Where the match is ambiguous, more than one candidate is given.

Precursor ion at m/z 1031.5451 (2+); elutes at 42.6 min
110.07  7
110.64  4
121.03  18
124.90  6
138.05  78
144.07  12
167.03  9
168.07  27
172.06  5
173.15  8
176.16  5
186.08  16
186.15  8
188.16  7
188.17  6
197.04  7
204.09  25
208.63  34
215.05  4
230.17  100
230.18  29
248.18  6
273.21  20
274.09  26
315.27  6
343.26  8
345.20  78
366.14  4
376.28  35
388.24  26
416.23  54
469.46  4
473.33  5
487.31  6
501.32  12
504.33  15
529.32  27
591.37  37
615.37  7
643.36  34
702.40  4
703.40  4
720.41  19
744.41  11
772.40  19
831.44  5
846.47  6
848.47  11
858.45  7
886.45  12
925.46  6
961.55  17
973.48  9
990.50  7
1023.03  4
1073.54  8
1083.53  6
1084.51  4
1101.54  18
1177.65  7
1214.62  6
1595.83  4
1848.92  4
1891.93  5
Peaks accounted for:
376.28	y1
504.33	y2
591.37	y3
720.41	y4
848.47	y5
961.55	y6
345.20	b1
416.23	b2
529.32	b3
643.36	b4
772.40	b5
886.45	b6
973.48	b7
1101.54	b8
1214.62	b9
487.31	y2-NH3
702.40	y4-H2O
831.44	y5-NH3
1083.53	b8-H2O
1084.51	b8-NH3
388.24	a2
501.32	a3
615.37	a4
744.41	a5
858.45	a6
1073.54	a8
1023.03	parent-NH3++
230.17	whole tag
Candidate: [+229.1629]-DALNENSQLQESQK[+229.1629] - 99%
PTMs: a TMT 6/10/11-plex tag on the N-terminus and a TMT 6/10/11-plex tag on K14
Chemical formula: C80[13C]8H146N22[15N]2O32
Theoretical neutral mass: 2061.0744 Da
Intensity explained: 57%
Bond coverage: 13 of 13
From protein: Melanoma inhibitory activity protein 2 (MIA2, Q96PC5)
Residues: 818-831
Organism: Homo sapiens
Stretches of unproven order: none

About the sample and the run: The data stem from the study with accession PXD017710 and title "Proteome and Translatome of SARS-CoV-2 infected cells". Organism: Homo sapiens. Sample conditions: run type: fraction series; material: cells; fraction: 2. Enzymatic digestion was performed using trypsin. Which instrument and fragmentation? Q Exactive HF and HCD.